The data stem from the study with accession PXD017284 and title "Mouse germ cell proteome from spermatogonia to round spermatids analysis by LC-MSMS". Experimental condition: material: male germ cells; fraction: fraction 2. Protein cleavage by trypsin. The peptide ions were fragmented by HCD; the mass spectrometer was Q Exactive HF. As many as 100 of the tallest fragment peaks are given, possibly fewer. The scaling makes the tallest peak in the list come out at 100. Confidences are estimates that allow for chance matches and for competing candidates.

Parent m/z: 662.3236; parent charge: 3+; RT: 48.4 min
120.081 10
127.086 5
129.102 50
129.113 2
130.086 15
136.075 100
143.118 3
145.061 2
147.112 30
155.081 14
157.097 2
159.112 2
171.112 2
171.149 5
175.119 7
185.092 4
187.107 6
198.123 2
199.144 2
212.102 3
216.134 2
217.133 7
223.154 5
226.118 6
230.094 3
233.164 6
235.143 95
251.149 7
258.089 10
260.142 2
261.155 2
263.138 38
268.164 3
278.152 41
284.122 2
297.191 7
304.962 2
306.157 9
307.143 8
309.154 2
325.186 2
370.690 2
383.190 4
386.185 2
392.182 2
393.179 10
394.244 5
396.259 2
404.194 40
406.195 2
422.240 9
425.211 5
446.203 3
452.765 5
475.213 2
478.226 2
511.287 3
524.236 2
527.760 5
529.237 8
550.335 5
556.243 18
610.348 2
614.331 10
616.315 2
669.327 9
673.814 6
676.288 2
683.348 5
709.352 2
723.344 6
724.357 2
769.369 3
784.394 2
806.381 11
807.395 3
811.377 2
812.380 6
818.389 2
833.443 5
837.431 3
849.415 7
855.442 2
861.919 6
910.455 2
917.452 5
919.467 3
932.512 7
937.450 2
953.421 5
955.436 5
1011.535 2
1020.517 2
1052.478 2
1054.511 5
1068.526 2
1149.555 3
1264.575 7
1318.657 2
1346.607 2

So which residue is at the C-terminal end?
K, lysine.

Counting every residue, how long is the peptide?
Residue count: 17.

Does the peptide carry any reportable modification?
No.

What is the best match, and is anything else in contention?
YVVSGSKDETIHIYDMK (prob. 0.99)

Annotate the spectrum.
129.10 (y1-H2O), 130.09 (y1-NH3), 136.08 (imm Y), 145.06 (internal SG), 147.11 (y1), 159.11 (internal VS-CO), 171.15 (internal VV-CO), 187.11 (internal VS), 198.12 (internal SK-H2O), 199.14 (internal VV), 216.13 (internal SK), 223.15 (internal IH-CO), 235.14 (a2), 251.15 (internal IH), 260.14 (y2-H2O), 263.14 (b2), 278.15 (y2), 392.18 (internal IYD), 393.18 (y3), 529.24 (internal HIYD), 556.24 (y4), 669.33 (y5), 806.38 (y6), 812.38 (y14^2), 861.92 (y15^2), 919.47 (y7), 1020.52 (y8), 1149.56 (y9), 1264.58 (y10)

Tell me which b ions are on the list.
b2.